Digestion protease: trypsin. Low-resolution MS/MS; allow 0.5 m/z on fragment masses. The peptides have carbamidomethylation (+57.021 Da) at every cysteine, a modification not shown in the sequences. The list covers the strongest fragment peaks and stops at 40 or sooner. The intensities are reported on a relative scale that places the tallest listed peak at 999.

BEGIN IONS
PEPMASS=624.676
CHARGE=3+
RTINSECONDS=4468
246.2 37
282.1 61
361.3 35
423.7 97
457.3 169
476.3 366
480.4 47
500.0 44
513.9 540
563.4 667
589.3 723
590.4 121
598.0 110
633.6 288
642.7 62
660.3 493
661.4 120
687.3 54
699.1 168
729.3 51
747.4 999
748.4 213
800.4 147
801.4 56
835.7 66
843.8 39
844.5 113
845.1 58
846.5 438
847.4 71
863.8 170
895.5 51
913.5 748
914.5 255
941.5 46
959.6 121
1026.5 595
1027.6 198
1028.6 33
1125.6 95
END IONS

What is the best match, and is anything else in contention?
1. ALGADCVLLIVSALDDVK 0.99

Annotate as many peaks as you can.
246.2 -> y2; 361.3 -> y3; 476.3 -> y4; 589.3 -> y5; 660.3 -> y6; 747.4 -> y7; 846.5 -> y8; 423.7 -> y8^2; 959.6 -> y9; 480.4 -> y9^2; 844.5 -> y16^2; 687.3 -> b7; 800.4 -> b8; 913.5 -> b9; 457.3 -> b9^2; 1026.5 -> b10; 513.9 -> b10^2; 1125.6 -> b11; 563.4 -> b11^2; 699.1 -> b14^2; 863.8 -> b17^2; 729.3 -> y7-H2O; 941.5 -> y9-H2O; 835.7 -> y16-H2O^2; 895.5 -> b9-H2O; 598.0 -> b12-H2O^2; 633.6 -> b13-H2O^2; 590.4 -> y5 M+1; 661.4 -> y6 M+1; 748.4 -> y7 M+1; 801.4 -> b8 M+1; 847.4 -> y8 M+1; 914.5 -> b9 M+1; 1027.6 -> b10 M+1

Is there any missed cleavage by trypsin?
No, none.

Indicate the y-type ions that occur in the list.
y2, y3, y4, y5, y6, y7, y8, y9 and y16.

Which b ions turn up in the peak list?
b7, b8, b9, b10, b11, b14 and b17.